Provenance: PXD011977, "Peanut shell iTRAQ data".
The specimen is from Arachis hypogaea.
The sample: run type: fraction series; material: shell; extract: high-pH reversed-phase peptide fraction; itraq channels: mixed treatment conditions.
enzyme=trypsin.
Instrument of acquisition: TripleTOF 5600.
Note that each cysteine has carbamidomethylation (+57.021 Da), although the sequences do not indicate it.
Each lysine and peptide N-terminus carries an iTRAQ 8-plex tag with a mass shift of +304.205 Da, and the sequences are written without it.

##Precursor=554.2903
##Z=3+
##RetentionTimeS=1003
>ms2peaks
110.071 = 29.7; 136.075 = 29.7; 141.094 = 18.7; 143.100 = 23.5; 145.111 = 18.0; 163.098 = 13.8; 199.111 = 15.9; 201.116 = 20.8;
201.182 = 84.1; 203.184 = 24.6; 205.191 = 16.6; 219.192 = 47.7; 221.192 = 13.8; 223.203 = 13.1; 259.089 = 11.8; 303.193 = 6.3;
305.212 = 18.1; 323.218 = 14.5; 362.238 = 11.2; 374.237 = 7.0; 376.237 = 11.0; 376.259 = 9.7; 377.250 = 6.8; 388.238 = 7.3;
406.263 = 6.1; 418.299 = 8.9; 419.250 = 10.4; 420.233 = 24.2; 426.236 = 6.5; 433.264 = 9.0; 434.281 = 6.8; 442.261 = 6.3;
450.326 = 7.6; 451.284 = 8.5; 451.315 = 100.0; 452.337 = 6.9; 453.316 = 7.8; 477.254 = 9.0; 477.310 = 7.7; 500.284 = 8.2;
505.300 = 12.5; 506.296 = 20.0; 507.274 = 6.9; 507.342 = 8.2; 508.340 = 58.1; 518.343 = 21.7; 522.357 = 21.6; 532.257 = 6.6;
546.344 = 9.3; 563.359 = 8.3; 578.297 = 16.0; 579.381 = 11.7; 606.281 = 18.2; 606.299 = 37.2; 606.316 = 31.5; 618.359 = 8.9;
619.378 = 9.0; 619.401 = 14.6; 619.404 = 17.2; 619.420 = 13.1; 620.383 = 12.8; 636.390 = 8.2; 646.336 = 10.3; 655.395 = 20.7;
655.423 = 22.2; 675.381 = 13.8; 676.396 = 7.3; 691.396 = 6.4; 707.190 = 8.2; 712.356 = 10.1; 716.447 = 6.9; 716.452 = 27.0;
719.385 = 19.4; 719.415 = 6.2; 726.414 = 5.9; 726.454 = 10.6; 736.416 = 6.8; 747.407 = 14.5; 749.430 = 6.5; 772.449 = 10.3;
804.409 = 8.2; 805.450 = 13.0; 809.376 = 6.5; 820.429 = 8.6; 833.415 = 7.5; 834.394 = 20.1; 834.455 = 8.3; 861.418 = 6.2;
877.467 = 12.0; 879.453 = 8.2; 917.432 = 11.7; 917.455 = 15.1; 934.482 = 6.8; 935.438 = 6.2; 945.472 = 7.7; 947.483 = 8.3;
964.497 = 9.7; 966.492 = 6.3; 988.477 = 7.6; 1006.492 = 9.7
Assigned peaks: 305.21 [tag ion] | 420.23 [b1] | 434.28 [y1-17] | 451.32 [y1] | 477.25 [b2] | 508.34 [y2] | 578.30 [a3] | 606.30 [b3] | 655.40 [y3] | 719.39 [b4] | 726.45 [y4] | 834.39 [b5] | 917.46 [b6-18] | 935.44 [b6] | 988.48 [b7-18] | 1006.49 [b7]
Possible sequences:
1. DGEIDTAFGK | secure, 99%
Modified residues: only the fixed ones | Formula: C59[13C]14H117N17[15N]2O24 | Monoisotopic mass: 1659.8929 Da | Mass error: -26.4 ppm | Backbone bonds with an ion: 9 of 9 | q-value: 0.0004